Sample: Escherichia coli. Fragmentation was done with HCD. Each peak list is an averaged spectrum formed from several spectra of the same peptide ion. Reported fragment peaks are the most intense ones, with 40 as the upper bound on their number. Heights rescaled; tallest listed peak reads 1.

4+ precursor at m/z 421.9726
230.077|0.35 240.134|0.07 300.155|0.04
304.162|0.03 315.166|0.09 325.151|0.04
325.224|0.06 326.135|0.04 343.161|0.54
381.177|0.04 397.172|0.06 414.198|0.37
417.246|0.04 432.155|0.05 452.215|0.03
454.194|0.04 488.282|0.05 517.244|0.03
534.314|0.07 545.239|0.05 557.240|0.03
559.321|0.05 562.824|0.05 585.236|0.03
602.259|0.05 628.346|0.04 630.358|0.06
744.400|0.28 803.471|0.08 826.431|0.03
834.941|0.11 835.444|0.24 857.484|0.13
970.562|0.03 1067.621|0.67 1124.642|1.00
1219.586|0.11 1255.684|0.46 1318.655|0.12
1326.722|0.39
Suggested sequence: NDIAM(+15.99)GPLINAAALER
Reliability: 90%
Other possibilities: NDIAMGP(+15.99)LINAAALER (5%)
The peaks do not settle the modification site.
PTMs: oxidation on M5
Elemental formula: C71H121N21O24S
Source protein: Lactaldehyde dehydrogenase (aldA, P25553)
Fragment assignments, taking the likeliest candidate:
* 230.077 = b2
* 300.155 = int DIA
* 304.162 = y2
* 315.166 = a3
* 325.151 = b3-H2O
* 326.135 = b3-NH3
* 343.161 = b3
* 397.172 = b4-NH3
* 414.198 = b4
* 417.246 = y3
* 488.282 = y4
* 534.314 = y10 2+
* 559.321 = y5
* 562.824 = y11 2+
* 630.358 = y6
* 744.400 = y7
* 857.484 = y8
* 970.562 = y9
* 1067.621 = y10
* 1124.642 = y11